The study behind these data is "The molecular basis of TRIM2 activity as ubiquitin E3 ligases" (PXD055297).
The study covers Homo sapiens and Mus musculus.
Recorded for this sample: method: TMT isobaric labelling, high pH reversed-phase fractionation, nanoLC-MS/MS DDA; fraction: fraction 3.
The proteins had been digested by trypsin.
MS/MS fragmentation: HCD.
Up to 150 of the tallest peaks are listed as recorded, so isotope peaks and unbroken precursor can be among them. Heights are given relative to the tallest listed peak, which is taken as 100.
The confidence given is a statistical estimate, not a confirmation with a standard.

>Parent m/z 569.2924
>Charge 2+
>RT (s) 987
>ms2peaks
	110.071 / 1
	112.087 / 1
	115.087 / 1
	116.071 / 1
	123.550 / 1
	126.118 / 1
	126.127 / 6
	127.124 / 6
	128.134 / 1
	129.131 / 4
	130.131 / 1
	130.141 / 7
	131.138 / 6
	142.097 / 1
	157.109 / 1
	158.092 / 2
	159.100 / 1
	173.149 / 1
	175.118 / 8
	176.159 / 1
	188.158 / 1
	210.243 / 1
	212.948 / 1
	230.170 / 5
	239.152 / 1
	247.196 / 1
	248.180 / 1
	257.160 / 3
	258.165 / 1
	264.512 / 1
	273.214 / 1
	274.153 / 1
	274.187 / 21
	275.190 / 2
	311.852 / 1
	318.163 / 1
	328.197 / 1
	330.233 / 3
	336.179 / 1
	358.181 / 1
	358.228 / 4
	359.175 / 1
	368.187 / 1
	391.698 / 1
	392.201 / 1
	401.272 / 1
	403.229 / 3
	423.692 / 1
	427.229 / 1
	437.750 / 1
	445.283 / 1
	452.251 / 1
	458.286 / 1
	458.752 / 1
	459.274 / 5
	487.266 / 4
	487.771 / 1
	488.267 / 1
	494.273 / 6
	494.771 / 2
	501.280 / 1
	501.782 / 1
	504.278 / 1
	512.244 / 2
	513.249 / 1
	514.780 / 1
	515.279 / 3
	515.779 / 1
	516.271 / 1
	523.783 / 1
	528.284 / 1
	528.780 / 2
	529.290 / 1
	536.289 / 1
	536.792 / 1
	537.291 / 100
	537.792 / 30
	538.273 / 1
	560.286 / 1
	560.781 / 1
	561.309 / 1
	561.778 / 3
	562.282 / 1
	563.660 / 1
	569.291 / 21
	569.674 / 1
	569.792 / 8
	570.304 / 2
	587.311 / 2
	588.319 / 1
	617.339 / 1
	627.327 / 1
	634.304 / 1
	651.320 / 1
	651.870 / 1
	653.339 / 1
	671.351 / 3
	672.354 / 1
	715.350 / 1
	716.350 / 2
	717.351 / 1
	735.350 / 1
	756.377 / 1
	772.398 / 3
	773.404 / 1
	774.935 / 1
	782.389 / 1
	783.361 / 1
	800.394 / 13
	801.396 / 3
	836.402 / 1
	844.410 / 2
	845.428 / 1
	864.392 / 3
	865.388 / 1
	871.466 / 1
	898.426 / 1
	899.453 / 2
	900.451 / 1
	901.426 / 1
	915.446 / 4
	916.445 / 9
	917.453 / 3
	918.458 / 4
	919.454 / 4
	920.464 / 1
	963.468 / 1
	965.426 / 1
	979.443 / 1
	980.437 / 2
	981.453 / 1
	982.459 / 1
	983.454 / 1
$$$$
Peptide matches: {"[TMT6plex]-QEM[Oxidation]TEVR": 0.99}
Chemical formula: C43[13C]4H81N12[15N]O17S
Monoisotopic mass: 1136.5699 Da
Share of listed intensity explained: 75%
Bond coverage: 6 of 6
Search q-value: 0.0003
Species: Mus musculus
Precursor neutral mass: 1136.570 Da
Order not fixed by the main ion series: none
Peak identities:
112.087	imm R-NH3
126.118	reporter
126.127	reporter
127.124	reporter
128.134	reporter
129.131	reporter
130.131	reporter
130.141	reporter
131.138	reporter
157.109	y1-H2O
158.092	y1-NH3
175.118	y1
230.170	cleaved tag
257.160	y2-NH3
258.165	y2-NH3 13C
274.187	y2
275.190	y2 13C
330.233	a1
358.228	b1
403.229	y3
459.274	a2
487.266	b2
488.267	b2 13C
504.278	y4
537.291	parent-CH4SO²⁺
537.792	parent-CH4SO²⁺ 13C
560.286	parent-H2O²⁺
569.291	parent²⁺
569.792	parent²⁺ 13C
570.304	b3-CH4SO
587.311	y5-CH4SO
588.319	y5-CH4SO 13C
634.304	b3
651.320	y5
671.351	b4-CH4SO
672.354	b4-CH4SO 13C
716.350	y6-CH4SO
717.351	y6-CH4SO 13C
735.350	b4
800.394	b5-CH4SO
801.396	b5-CH4SO 13C
836.402	a5
864.392	b5
963.468	b6